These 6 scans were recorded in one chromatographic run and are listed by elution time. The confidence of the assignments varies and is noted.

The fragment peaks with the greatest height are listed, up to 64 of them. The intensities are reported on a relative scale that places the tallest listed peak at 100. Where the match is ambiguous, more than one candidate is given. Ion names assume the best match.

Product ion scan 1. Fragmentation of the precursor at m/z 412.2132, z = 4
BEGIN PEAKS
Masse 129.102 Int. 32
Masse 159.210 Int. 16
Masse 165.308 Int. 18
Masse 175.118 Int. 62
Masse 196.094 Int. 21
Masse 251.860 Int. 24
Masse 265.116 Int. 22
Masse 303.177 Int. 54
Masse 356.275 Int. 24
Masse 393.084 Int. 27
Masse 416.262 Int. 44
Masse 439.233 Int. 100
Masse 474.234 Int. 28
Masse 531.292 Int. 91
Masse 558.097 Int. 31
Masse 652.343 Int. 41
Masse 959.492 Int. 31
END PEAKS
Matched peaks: none made
Best hit: not identified

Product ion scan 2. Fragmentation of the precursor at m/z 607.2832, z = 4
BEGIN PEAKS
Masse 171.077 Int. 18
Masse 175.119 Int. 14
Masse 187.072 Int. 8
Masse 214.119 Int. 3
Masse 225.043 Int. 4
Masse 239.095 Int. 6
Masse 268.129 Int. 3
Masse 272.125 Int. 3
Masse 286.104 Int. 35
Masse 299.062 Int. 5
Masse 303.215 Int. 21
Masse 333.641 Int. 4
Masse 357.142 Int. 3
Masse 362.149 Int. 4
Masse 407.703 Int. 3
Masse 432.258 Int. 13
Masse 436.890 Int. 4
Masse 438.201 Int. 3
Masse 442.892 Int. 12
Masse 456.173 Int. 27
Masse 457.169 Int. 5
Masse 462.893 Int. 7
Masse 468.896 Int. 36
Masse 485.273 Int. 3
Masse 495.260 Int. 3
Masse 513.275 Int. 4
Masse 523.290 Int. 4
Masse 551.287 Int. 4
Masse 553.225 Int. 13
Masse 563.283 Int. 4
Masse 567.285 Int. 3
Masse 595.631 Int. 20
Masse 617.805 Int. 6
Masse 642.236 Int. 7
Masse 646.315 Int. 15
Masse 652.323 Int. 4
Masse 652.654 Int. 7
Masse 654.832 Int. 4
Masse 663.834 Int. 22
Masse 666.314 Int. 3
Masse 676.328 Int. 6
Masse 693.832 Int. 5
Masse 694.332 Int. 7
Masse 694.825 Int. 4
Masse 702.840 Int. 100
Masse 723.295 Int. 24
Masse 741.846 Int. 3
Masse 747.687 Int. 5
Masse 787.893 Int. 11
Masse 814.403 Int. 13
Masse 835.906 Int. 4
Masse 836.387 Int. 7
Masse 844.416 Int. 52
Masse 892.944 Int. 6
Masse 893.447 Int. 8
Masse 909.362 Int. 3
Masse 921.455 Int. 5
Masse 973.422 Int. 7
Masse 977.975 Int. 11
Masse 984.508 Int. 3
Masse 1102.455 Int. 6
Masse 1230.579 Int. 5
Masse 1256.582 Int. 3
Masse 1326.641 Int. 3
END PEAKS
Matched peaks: none made
Best hit: unknown

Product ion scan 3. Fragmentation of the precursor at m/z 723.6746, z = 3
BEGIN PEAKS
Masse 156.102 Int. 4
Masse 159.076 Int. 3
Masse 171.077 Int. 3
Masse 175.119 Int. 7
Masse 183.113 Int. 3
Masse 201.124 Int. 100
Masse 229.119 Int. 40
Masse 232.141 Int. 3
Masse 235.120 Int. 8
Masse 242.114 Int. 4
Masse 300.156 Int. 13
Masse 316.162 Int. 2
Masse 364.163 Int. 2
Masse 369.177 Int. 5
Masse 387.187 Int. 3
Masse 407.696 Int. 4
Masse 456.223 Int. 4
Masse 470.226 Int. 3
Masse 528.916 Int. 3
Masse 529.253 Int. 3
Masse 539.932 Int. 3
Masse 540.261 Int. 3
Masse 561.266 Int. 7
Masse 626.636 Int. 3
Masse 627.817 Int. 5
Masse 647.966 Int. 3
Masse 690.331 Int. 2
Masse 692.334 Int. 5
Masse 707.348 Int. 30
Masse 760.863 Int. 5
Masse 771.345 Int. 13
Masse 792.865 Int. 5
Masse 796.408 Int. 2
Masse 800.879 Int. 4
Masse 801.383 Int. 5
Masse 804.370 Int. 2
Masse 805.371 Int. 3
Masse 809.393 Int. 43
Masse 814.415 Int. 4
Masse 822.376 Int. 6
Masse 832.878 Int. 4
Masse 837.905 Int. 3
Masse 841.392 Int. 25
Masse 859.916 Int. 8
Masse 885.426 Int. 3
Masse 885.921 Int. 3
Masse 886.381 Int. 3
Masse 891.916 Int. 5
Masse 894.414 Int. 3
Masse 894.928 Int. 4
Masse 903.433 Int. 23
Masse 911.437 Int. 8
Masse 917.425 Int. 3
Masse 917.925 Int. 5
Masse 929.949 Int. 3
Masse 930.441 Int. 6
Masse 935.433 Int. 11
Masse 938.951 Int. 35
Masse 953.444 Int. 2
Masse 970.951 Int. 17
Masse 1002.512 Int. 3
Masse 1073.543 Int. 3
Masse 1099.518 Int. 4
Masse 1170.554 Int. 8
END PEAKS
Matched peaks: none made
Best hit: no confident match

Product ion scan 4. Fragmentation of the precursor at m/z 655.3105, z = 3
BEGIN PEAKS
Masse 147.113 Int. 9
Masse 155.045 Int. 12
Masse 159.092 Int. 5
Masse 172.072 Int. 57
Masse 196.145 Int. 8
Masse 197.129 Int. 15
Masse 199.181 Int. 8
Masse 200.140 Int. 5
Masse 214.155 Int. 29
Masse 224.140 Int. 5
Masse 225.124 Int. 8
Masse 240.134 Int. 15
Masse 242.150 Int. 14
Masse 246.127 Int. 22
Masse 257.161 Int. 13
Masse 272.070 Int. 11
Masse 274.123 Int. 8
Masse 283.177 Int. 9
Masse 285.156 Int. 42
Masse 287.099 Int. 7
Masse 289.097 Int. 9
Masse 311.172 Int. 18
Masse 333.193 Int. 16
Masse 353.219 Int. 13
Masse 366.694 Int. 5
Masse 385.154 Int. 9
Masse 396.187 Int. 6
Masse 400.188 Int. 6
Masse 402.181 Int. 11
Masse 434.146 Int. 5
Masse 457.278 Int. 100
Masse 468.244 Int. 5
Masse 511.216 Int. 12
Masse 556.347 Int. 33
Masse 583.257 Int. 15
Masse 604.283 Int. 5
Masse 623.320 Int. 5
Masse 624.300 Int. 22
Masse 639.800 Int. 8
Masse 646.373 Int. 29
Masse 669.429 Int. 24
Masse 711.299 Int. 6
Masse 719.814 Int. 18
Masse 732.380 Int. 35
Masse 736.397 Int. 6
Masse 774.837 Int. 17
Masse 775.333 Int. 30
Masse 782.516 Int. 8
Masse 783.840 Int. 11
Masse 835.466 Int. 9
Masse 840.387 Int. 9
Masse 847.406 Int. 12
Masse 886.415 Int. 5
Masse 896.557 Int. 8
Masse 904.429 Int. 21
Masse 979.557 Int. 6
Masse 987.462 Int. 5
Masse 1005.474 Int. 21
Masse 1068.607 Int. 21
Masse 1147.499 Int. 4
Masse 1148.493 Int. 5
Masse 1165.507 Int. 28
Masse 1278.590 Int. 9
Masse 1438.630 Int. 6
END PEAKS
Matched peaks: none made
Best hit: not identified
Some peaks fit a peptide that may have been co-isolated: QIGDNLIVPGGVK/2 at m/z 655.38, with y1 147.113, b2 242.150, y5 457.278, y6 556.347, y7 669.429, y8 782.516, y9 896.557, y11 1068.607

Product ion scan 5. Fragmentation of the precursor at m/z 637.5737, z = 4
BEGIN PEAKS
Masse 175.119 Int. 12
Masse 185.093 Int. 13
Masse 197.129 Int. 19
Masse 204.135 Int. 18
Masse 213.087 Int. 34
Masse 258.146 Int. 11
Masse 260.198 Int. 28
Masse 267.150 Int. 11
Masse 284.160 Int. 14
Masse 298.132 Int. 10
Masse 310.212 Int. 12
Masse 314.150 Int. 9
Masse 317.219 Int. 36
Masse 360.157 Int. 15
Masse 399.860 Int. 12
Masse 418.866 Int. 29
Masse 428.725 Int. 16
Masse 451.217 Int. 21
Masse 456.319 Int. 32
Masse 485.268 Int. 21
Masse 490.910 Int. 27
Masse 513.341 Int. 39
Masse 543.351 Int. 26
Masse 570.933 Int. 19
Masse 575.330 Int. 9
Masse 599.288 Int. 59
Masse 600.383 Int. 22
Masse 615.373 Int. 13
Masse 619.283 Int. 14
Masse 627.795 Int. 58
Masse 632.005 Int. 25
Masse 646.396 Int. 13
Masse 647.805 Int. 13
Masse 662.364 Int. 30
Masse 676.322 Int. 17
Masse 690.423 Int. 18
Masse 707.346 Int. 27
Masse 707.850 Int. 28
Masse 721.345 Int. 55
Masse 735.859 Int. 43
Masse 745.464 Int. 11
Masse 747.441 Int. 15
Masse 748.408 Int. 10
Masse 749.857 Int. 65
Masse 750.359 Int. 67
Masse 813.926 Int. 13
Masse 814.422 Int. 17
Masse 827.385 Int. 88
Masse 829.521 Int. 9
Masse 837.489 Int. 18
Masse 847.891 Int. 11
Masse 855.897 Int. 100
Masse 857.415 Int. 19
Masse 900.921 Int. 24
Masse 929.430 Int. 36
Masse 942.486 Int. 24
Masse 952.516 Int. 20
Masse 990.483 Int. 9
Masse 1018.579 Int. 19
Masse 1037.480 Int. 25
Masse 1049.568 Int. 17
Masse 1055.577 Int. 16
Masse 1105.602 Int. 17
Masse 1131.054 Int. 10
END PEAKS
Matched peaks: none made
Best hit: no reliable match

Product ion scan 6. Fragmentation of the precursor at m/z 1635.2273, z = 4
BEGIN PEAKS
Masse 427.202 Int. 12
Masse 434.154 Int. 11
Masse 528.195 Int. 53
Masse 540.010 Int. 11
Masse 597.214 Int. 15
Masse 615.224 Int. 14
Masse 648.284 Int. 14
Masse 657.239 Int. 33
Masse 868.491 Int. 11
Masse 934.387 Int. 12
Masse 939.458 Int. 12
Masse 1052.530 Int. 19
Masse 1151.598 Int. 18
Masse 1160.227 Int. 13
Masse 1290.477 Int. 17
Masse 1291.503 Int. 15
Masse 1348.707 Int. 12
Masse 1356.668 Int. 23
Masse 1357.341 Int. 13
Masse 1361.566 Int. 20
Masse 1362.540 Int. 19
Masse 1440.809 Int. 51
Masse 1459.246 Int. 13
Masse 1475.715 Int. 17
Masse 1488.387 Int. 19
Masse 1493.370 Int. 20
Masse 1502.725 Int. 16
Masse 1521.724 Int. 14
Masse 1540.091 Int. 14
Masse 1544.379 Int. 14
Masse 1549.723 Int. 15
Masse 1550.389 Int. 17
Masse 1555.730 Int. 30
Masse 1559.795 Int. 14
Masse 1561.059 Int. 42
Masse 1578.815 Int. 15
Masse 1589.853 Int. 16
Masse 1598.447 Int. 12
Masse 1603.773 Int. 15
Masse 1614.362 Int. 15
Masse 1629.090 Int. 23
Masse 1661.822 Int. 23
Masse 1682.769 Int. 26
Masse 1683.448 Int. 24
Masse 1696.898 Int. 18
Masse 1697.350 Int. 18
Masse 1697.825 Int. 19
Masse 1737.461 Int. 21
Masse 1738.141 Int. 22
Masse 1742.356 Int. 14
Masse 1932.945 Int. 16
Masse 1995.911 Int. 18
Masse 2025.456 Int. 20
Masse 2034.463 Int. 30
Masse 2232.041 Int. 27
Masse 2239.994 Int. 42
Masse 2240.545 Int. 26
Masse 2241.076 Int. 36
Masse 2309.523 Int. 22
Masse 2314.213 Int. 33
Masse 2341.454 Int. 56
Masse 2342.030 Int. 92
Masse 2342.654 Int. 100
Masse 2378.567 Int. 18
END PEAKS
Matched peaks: none made
Best hit: no confident match

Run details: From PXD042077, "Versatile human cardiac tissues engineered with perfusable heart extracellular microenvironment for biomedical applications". Taxon: Sus scrofa domesticus. Digestion enzyme: trypsin. Tandem mass spectra were obtained on Q Exactive HF by means of HCD fragmentation.